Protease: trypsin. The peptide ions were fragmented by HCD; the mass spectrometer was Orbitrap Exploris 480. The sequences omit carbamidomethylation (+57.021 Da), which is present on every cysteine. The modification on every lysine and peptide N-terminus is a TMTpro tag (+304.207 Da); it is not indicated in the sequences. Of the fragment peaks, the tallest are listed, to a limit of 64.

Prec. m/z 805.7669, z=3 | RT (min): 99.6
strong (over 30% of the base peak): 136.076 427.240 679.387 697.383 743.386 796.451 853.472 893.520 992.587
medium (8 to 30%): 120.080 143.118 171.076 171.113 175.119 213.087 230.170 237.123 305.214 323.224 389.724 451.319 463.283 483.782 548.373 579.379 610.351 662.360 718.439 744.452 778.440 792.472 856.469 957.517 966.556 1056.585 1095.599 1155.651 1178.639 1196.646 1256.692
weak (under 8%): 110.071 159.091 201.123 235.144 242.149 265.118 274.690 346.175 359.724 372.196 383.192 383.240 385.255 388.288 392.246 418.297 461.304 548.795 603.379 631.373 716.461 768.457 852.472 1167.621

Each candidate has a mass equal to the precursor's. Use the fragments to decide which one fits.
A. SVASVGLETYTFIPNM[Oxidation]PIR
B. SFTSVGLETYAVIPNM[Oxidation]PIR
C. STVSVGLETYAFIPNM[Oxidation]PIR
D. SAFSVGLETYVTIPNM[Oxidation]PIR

(D)
Count of matched b and y ions: 6 for A, 6 for B, 8 for C and 16 for D.

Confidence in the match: secure
Peak identities: Imm-F 120.080; Imm-Y 136.076; internal GL-28 143.118; internal GL 171.113; y(1) 175.119; internal VT 201.123; internal TY-28 237.123; internal TY 265.118; cleaved tag 305.214; y(6)^2 372.196; y(3) 385.255; b(1) 392.246; b(2) 463.283; b(3) 610.351; y(6)-64 679.387; b(4) 697.383; y(6) 743.386; a(5) 768.457; b(5)-18 778.440; y(7)-64 792.472; b(5) 796.451; b(6) 853.472; y(7) 856.469; y(8)-64 893.520; y(8) 957.517; b(7) 966.556; y(9)-64 992.587; y(9) 1056.585; b(8) 1095.599; y(10)-64 1155.651; b(9)-18 1178.639; b(9) 1196.646; y(11)-64 1256.692